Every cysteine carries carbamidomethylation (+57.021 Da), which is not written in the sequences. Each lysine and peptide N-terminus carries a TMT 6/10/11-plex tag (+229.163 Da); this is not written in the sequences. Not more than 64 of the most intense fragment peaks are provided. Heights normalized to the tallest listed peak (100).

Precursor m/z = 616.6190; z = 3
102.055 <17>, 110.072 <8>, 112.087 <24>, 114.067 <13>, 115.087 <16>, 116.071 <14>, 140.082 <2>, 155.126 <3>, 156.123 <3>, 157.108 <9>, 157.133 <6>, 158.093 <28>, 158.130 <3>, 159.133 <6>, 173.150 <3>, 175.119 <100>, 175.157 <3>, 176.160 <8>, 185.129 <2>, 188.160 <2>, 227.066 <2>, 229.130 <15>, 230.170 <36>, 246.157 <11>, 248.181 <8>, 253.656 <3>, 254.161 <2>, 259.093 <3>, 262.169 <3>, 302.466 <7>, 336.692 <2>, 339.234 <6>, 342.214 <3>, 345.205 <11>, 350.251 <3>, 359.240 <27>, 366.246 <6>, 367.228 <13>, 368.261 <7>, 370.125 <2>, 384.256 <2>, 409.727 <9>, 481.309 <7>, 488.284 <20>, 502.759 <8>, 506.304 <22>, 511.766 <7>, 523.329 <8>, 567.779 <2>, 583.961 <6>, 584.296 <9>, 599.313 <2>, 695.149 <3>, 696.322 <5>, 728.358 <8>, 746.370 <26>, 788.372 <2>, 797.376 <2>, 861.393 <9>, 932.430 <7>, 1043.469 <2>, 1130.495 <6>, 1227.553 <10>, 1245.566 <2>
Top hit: HRPS[Phospho]EADEEELAR
Reliability: firm, 99%
PTMs: phosphorylation on S4 | Calculated mass: 1846.8414 Da | Backbone bonds with an ion: 9 of 12 | From protein: AP-3 complex subunit delta-1 (AP3D1, O14617) | Position in protein: 655-667 | Species: Homo sapiens | Order taken from the database: P3-E5
Marked peaks: 102.055: E immonium, 110.072: H immonium, 112.087: R-NH3 immonium, 157.108: y1-H2O, 157.133: internal-LA-CO, 158.093: y1-NH3, 175.119: y1, 185.129: internal-LA, 229.130: y2-NH3, 230.170: intact tag, 246.157: y2, 253.656: b2-NH3 2+, 254.161: internal-RP, 259.093: internal-EE, 262.169: b2 2+, 339.234: a1, 342.214: y3-NH3, 345.205: b4-H3PO4 2+, 359.240: y3, 367.228: b1, 409.727: b5-H3PO4 2+, 488.284: y4, 502.759: b7-H3PO4 2+, 506.304: b2-NH3, 523.329: b2, 583.961: prec-H3PO4 3+, 584.296: prec-H3PO4 3+ isotope, 599.313: y5-H2O, 696.322: b10-H3PO4 2+, 728.358: y6-H2O, 746.370: y6, 861.393: y7, 932.430: y8, 1043.469: y9-H2O, 1130.495: y10-H3PO4, 1227.553: y11-H3PO4

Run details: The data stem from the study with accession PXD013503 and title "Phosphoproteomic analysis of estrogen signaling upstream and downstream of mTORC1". Derived from Homo sapiens. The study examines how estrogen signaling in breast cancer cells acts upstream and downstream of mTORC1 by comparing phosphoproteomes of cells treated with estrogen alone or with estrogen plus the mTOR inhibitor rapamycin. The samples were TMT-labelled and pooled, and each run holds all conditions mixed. Experimental condition: strain: MCF-7; material: cells; mixed conditions: estrogen; estrogen plus rapamycin. Spectra were acquired on Q Exactive.